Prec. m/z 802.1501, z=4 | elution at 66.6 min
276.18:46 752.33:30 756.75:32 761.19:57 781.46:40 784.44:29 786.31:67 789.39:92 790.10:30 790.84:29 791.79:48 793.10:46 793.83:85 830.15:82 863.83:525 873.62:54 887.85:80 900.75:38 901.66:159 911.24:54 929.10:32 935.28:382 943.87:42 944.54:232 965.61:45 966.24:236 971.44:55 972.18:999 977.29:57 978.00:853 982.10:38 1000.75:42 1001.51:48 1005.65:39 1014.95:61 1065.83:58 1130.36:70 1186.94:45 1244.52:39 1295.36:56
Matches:
1. FQQTITDLEDQLEEEEQSRQKLQLEK 0.90
Modifications: none
Matched intensity: 34%
Backbone bonds with an ion: 8 of 25
Protein: Myosin heavy chain, non-muscle (CGI_10008717, K1QXX7)
Residues: 712-737
Species: Magallana gigas
Precursor neutral mass: 3204.571 Da
Residues the ladder does not order: F1-I5, D10-Q11, E14-K26
Identified fragments:
781.46,b13++
830.15,y20+++
863.83,y21+++
887.85,y14++
901.66,b15-H2O++
935.28,y23+++ or y15-H2O++
943.87,y15++
966.24,b16-H2O++
1065.83,y17++
1130.36,y18++
1186.94,y19++

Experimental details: In terms of species, the sample is from Magallana gigas. Sample conditions: material: gill mitochondria. The protease here was trypsin. Which fragmentation method? CID. Fragment tolerance: 0.5 m/z.